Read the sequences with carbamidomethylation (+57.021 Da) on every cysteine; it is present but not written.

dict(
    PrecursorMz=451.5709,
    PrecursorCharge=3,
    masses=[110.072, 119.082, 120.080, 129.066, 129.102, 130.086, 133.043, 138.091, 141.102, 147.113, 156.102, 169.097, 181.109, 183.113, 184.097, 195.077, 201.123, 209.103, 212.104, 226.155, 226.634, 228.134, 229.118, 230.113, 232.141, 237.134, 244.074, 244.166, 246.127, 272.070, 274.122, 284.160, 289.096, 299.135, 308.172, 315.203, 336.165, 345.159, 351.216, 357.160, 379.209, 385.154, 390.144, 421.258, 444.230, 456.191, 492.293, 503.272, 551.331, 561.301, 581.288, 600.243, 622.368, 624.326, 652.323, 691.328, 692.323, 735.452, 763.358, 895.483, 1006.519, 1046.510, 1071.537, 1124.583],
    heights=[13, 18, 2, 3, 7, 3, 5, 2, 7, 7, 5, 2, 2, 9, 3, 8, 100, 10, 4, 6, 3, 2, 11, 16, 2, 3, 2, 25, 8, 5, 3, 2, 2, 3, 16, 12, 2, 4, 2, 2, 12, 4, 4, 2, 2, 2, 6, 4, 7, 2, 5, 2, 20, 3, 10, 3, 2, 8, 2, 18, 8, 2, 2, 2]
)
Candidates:
- DLTQCIAVHAPK, very strong, 99%
Modified residues: only the fixed ones; Calculated monoisotopic mass: 1351.6918 Da; Bond coverage: 9 of 11; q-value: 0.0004; Order not shown by the fragments: D1-L2, T3-Q4
Matched peaks:
m/z 147.113: y1 +K
m/z 244.166: y2 +P
m/z 315.203: y3 +A
m/z 226.634: y4++ +H
m/z 551.331: y5 +V
m/z 622.368: y6 +A
m/z 735.452: y7 +I
m/z 895.483: y8 +C
m/z 1124.583: y10 +TQ
m/z 229.118: b2 +DL
m/z 129.102: y1-H2O
m/z 130.086: y1-NH3
m/z 226.155: y2-H2O
m/z 1006.519: y9-NH3
m/z 600.243: b5-H2O
m/z 201.123: a2
m/z 141.102: internal AP-CO
m/z 169.097: internal AP
m/z 181.109: internal HA-CO
m/z 209.103: internal HA
m/z 212.104: internal TQ-H2O
m/z 230.113: internal TQ
m/z 237.134: internal VH
m/z 246.127: internal CI-CO
m/z 274.122: internal CI
m/z 289.096: internal QC
m/z 308.172: internal AVH
m/z 345.159: internal CIA
m/z 379.209: internal AVHA
m/z 390.144: internal TQC
m/z 421.258: internal IAVH
m/z 444.230: internal CIAV
m/z 110.072: H immonium
m/z 133.043: C(cam) immonium

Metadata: Organisms in this study: Spodoptera frugiperda and Trichoplusia ni. Experimental condition: strain: Sf21; material: cells; extract: tryptic peptides, high pH reversed-phase prefractionated; method: MaxQuant Andromeda peak list, HCD FTMS. Digest: trypsin. Charge deconvolution was applied to those fragments whose charge was readable.